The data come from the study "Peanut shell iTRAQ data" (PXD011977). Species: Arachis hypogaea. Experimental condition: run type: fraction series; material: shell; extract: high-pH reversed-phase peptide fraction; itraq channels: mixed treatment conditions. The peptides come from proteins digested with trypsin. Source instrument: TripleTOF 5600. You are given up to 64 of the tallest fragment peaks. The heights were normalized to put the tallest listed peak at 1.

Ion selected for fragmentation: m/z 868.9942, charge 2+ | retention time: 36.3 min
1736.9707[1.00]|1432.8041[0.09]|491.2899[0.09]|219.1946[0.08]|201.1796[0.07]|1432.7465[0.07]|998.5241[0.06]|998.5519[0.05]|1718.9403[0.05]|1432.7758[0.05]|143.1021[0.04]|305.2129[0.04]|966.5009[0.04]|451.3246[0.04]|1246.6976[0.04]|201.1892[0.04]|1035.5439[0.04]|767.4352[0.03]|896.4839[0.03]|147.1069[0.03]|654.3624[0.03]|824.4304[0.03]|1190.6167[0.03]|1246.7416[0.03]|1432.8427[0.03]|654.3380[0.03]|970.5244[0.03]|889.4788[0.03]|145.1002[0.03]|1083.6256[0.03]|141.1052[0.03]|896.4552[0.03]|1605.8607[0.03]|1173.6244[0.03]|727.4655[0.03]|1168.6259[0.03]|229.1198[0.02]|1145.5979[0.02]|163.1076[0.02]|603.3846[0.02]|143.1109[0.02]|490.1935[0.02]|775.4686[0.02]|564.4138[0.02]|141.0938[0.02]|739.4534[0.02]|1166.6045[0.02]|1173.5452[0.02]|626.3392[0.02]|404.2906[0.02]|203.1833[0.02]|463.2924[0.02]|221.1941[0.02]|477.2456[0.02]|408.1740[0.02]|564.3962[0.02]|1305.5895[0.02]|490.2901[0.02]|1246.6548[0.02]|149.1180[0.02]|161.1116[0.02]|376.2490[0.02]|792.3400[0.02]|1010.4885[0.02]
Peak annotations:
- 305.2129: tag ion
- 463.2924: a1
- 491.2899: b1
- 564.3962: y2
- 654.3624: b2
- 727.4655: y3
- 739.4534: a3
- 767.4352: b3
- 896.4839: b4
- 1083.6256: y6
- 1246.6976: y7
- 1605.8607: b7
- 1736.9707: p
Sequences that fit:
1) [iTRAQ8plex]-WYLENYK[iTRAQ8plex]L [0.90]
Calculated mass: 1735.9759 Da | Error: -1.2 ppm | Cleavages seen: 7 of 7 | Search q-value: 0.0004 | Neutral mass: 1735.974 Da | Residues whose order the peaks leave open: none